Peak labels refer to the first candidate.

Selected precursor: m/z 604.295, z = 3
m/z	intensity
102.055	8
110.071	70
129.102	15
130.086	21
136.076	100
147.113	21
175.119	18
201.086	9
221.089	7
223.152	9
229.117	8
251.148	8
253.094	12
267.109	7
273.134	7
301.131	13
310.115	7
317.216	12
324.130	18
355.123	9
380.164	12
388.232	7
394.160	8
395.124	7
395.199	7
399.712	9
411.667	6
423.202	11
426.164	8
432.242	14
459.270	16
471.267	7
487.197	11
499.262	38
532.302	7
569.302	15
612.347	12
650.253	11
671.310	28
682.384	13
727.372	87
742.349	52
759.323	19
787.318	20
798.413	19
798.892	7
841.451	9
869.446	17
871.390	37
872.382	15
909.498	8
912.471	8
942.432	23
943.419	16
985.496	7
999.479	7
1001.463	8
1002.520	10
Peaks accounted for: 175.119 y1; 388.232 y4; 459.270 y5; 671.310 y7; 742.349 y8; 871.390 y9; 942.432 y10; 499.262 b5; 612.347 b6; 727.372 b7; 798.413 b8; 399.712 b8++; 869.446 b9; 471.267 a5; 841.451 a9; 355.123 internal AD[Dehydrated]DA; 102.055 E immonium
Assignment: RAEAAIDAAAEAD[Dehydrated]DAAAAR
Probability: 45%
Other candidates: RAEAAIDAAAEADD[Dehydrated]AAAAR - 45%
Precursor neutral mass: 1809.863 Da

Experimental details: Organism(s): Haloferax volcanii. The peptides result from digestion with trypsin. Peptides were fragmented with HCD and the spectra were recorded on LTQ Orbitrap Velos.